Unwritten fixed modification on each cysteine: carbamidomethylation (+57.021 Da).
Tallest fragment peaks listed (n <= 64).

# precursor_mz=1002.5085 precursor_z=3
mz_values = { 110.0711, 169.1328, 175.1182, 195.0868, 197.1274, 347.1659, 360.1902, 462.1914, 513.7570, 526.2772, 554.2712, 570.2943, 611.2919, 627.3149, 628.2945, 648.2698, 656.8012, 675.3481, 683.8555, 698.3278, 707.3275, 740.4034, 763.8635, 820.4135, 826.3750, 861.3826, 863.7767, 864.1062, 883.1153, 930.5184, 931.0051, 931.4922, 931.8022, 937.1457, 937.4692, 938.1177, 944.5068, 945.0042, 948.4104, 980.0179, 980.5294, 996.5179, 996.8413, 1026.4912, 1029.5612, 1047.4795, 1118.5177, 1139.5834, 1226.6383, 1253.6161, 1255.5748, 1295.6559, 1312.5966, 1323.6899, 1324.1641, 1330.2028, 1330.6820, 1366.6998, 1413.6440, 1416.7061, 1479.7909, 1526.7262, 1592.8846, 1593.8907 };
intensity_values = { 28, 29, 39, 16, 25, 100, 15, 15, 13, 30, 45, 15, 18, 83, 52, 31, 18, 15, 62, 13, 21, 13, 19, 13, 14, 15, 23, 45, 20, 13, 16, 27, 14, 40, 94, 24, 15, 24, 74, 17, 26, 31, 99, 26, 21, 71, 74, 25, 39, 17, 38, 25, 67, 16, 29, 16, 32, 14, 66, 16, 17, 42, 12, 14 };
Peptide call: PVYGHGSQSLINLLLTGHAVSNVWDGDR
Certainty: high
Mods: none
Chemical formula: C133H205N39O41
Theoretical neutral mass: 3004.5155 Da
Share of listed intensity explained: 77%
Backbone bonds with an ion: 22 of 27
From protein: Ubiquitin carboxyl-terminal hydrolase MINDY-3 (MINDY3, Q9H8M7)
Order taken from the database: P1-V2, G4-H5, S9-L10, N22-V23, G26-D27
Fragment annotation:
mz,ion
175.1182,y1
347.1659,y3
462.1914,y4
648.2698,y5
861.3826,y7
948.4104,y8
1047.4795,y9
1118.5177,y10
1255.5748,y11
628.2945,y11++
1312.5966,y12
656.8012,y12++
1413.6440,y13
707.3275,y13++
1526.7262,y14
763.8635,y14++
820.4135,y15++
1226.6383,y23++
197.1274,b2
360.1902,b3
554.2712,b5
611.2919,b6
698.3278,b7
826.3750,b8
1026.4912,b10
513.7570,b10++
1139.5834,b11
570.2943,b11++
1253.6161,b12
627.3149,b12++
1366.6998,b13
683.8555,b13++
1479.7909,b14
740.4034,b14++
1592.8846,b15
944.5068,b18++
980.0179,b19++
1029.5612,b20++
675.3481,b13-NH3++
169.1328,a2
526.2772,a5
996.5179,precursor-H2O+++
996.8413,precursor-NH3+++
195.0868,int GH
110.0711,Imm-H
945.0042,b18++ M+1
1593.8907,b15 M+1

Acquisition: Source organism: Homo sapiens. The data were collected using HCD fragmentation.